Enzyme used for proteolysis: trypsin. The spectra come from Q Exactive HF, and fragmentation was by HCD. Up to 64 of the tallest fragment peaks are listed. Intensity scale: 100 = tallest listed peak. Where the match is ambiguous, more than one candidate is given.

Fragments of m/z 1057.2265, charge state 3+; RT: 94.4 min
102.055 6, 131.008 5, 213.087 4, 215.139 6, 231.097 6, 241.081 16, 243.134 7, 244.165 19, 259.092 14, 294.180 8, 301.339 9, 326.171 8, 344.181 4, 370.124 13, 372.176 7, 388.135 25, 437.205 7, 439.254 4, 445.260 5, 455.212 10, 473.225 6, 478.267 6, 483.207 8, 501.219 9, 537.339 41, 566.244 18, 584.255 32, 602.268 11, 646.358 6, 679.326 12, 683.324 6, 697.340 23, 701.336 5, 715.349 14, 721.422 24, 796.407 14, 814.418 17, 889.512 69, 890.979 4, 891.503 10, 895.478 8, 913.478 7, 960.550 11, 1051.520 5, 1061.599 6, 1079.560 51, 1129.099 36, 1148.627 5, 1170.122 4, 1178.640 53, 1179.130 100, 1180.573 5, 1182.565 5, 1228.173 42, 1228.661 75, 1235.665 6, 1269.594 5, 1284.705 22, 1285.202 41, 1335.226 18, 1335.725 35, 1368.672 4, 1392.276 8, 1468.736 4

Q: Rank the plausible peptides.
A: EEELTLVVVPRPEGVGTESSTAPAPSPPVPK (secure)

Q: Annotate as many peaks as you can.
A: 889.512 is y9, 1079.560 is y22^2+, 1228.173 is y25^2+, 537.339 is y5, 1285.202 is y26^2+ iso1, 1129.099 is y23^2+, 1335.725 is y27^2+ iso1, 584.255 is b5-H2O, 388.135 is b3, 721.422 is y7, 697.340 is b6-H2O, 1284.705 is y26^2+, 244.165 is y2, 1335.226 is y27^2+, 814.418 is b7, 241.081 is b2-H2O, 796.407 is b7-H2O, 259.092 is b2, 715.349 is b6, 370.124 is b3-H2O, 602.268 is b5, 960.550 is y10, 501.219 is b4, 895.478 is b8-H2O, 294.180 is internal PPV, 326.171 is internal ELT-H2O, 483.207 is b4-H2O, 243.134 is internal EL, 372.176 is internal EEL, 231.097 is a2, 102.055 is a1, 1061.599 is y11, 1235.665 is y13, 473.225 is a4, 215.139 is internal LT, 478.267 is internal PSPPV, 1148.627 is y12, 445.260 is y9^2+, 344.181 is internal ELT, 1170.122 is y24-NH3^2+

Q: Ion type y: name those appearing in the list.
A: y2, y5, y7, y9, y10, y11, y12, y13, y22, y23, y25, y26 and y27.